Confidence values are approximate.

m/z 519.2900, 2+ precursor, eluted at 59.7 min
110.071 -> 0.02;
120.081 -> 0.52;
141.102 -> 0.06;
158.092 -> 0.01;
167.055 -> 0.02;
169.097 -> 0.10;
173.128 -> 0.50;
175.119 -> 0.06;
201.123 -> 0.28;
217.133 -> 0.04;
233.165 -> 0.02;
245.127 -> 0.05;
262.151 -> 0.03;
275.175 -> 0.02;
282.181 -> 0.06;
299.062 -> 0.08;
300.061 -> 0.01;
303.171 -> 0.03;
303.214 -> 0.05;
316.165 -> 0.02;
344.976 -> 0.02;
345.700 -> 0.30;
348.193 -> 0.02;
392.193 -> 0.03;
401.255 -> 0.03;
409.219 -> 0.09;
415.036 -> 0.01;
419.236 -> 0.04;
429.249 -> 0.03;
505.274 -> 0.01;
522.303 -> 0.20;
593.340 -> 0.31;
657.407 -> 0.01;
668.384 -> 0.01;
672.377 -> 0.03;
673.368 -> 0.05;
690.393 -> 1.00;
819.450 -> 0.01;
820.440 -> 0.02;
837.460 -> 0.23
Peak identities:
y1	175.119
y2	262.151
y3	409.219
y4	522.303
y5	593.340
y6	690.393
y6^2	345.700
y7	837.460
y7^2	419.236
b2	201.123
b3	348.193
y1-17	158.092
y2-17	245.127
y3-17	392.193
y4-17	505.274
y6-18	672.377
y6-17	673.368
y7-18	819.450
y7-17	820.440
a2	173.128
int PA-28	141.102
int PA	169.097
int PAL	282.181
int FPA	316.165
int LFPA	429.249
immonium F	120.081
Shortlist:
* SLFPALFSR (prob. 90%)
Elemental formula: C50H76N12O12
Monoisotopic mass: 1036.5706 Da
Intensity explained: 92%
Bonds covered: 7 of 8
Source protein: Multiple inositol polyphosphate phosphatase 1 (MINPP1, Q9UNW1)
Position in protein: 163-171
Taxon: Homo sapiens
Observed mass: 1036.565 Da

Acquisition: The biological source of the sample is Homo sapiens. Method used for fragmentation: HCD.